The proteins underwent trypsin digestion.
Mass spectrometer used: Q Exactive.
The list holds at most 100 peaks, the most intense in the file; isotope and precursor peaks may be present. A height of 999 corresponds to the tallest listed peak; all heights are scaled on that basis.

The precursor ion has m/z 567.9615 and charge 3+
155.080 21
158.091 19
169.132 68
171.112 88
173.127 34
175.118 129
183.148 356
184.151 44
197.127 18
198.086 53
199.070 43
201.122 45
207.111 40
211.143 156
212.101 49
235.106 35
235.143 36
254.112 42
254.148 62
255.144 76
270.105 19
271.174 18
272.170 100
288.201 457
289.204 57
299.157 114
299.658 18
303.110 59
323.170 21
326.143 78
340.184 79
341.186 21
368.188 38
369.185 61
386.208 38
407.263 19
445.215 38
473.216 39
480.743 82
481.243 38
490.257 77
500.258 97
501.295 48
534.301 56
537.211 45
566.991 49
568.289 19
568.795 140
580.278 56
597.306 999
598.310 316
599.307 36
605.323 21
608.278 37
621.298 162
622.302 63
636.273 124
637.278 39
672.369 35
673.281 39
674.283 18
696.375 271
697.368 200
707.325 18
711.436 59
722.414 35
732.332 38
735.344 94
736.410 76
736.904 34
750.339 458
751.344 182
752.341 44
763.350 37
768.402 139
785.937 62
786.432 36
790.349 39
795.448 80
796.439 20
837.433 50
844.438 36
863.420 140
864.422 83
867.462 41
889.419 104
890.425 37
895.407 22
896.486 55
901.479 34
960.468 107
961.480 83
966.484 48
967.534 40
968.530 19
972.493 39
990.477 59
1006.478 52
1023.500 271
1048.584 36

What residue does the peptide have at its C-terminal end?
R, that is, arginine.

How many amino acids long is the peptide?
16 residues long.

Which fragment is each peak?
175.118  y1 +R
272.170  y2 +P
386.208  y3 +N
500.258  y4 +N
597.306  y5 +P
299.157  y5++
696.375  y6 +V
795.448  y7 +V
896.486  y8 +T
967.534  y9 +A
473.216  b5
636.273  b6 +Y
735.344  b7 +V
1006.478  b10 +ATV
158.091  y1-NH3
255.144  y2-NH3
369.185  y3-NH3
580.278  y5-NH3
340.184  y6-NH3++
1048.584  y10-H2O
889.419  b9-H2O
608.278  a6
326.143  int. PNN
299.658  y5++ isotope
598.310  y5 isotope
637.278  b6 isotope
890.425  b9-H2O isotope
968.530  y9 isotope

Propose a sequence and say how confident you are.
  LAGC[Carbamidomethyl]AYVATVVPNNPR, probability 0.99

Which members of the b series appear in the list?
b5, b6, b7 and b10.

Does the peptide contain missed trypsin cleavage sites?
None.

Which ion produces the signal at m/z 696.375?
m/z 696.375 is identified as y6, representing the last 6 residues (VPNNPR), charge 1+.

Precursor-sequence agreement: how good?
Theoretical m/z 567.9629; mass error -2.4 ppm.